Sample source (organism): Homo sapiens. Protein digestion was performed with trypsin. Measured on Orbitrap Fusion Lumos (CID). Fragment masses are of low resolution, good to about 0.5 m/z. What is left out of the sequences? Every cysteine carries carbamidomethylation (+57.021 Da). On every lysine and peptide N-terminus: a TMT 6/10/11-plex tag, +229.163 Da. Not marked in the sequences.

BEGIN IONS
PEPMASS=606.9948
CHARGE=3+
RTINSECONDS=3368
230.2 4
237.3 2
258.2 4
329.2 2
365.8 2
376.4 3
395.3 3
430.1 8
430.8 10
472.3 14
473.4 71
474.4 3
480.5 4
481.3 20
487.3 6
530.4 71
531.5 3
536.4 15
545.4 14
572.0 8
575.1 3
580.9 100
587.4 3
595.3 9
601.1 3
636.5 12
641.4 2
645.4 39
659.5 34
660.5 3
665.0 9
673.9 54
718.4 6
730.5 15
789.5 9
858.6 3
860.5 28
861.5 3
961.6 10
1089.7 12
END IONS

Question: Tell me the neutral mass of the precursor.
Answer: From (m/z − 1.00728) × 3 we get 1817.963 Da.

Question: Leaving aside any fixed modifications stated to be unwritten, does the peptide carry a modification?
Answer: No modification to report.

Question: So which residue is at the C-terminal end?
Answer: The residue is lysine (K).

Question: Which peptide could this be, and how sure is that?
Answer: EEVMAATQAEGPK, confident

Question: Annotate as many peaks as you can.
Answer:
376.4: y1+
473.4: y2+
237.3: y2++
530.4: y3+
659.5: y4+
730.5: y5+
365.8: y5++
858.6: y6+
430.1: y6++
480.5: y7++
587.4: b3+
718.4: b4+
789.5: b5+
395.3: b5++
860.5: b6+
430.8: b6++
961.6: b7+
481.3: b7++
1089.7: b8+
545.4: b8++
580.9: b9++
645.4: b10++
673.9: b11++
641.4: y4-H2O+
472.3: b7-H2O++
536.4: b8-H2O++
572.0: b9-H2O++
636.5: b10-H2O++
665.0: b11-H2O++
601.1: precursor-H2O+++
474.4: y2+ iso1
531.5: y3+ iso1
660.5: y4+ iso1
861.5: b6+ iso1

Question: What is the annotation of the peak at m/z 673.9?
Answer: m/z 673.9 is labelled b11++, which refers to the first 11 residues (EEVMAATQAEG), charge 2+.

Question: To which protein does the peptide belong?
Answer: Peptidylprolyl isomerase domain and WD repeat-containing protein 1 (PPWD1, Q96BP3), residues 476 to 488.

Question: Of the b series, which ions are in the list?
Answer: b3, b4, b5, b6, b7, b8, b9, b10 and b11.

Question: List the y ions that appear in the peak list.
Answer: y1, y2, y3, y4, y5, y6 and y7.